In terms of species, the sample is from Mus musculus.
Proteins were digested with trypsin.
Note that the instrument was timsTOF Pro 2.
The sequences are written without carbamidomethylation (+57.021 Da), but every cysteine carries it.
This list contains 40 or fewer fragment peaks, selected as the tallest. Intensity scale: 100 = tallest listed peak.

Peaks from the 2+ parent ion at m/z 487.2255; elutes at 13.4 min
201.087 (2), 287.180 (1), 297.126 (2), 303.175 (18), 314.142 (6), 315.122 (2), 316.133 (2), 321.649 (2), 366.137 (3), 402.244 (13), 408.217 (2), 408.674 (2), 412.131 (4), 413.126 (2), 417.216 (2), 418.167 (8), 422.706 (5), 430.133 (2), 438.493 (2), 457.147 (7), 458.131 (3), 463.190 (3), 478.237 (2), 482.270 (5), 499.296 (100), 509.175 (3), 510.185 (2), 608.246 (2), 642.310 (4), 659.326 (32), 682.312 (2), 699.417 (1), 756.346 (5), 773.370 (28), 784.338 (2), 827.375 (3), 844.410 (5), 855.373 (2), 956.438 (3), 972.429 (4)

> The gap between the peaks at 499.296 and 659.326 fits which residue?
gap=160.030; residue=cysteine (C) with carbamidomethylation; residue mass=160.031

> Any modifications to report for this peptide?
Modifications to report: none.

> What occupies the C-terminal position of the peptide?
R = arginine.

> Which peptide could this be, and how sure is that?
EANCPVGAR (near certain)

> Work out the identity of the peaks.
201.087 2 b2
287.180 1 ?
297.126 2 ?
303.175 18 y3
314.142 6 ?
315.122 2 ?
316.133 2 ?
321.649 2 y6-17^2
366.137 3 ?
402.244 13 y4
408.217 2 ?
408.674 2 ?
412.131 4 ?
413.126 2 ?
417.216 2 ?
418.167 8 ?
422.706 5 y8^2
430.133 2 ?
438.493 2 ?
457.147 7 b4-18
458.131 3 b4-17
463.190 3 ?
478.237 2 ?
482.270 5 y5-17
499.296 100 y5
509.175 3 ?
510.185 2 ?
608.246 2 ?
642.310 4 ?
659.326 32 y6
682.312 2 ?
699.417 1 ?
756.346 5 y7-17
773.370 28 y7
784.338 2 ?
827.375 3 y8-17
844.410 5 y8
855.373 2 ?
956.438 3 ?
972.429 4 ?

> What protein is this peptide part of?
Collagen alpha-6(VI) chain (Col6a6, Q8C6K9), residues 1790 to 1798.

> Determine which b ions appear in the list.
b2.

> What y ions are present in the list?
y3, y4, y5, y6, y7 and y8.

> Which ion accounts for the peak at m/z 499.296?
The signal at m/z 499.296 corresponds to y5, namely the last 5 residues (PVGAR), charge 1+.